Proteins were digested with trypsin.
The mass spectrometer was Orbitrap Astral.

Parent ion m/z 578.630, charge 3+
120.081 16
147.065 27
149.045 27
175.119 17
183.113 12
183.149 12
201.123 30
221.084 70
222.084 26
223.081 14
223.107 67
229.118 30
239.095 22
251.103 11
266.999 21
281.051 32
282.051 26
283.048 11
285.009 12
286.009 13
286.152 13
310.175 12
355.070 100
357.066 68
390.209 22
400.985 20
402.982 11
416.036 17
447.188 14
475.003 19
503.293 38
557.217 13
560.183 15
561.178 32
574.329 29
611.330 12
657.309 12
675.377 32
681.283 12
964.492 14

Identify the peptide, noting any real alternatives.
EVVEEAISAMTALSQR 99%

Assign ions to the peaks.
175.119 -> y1+ | 201.123 -> a2+ | 229.118 -> b2+ | 286.152 -> y2-NH3+ | 310.175 -> b3-H2O+ | 390.209 -> y3+ | 503.293 -> y4+ | 574.329 -> y5+ | 657.309 -> b6+ | 675.377 -> y6+ | 964.492 -> y9+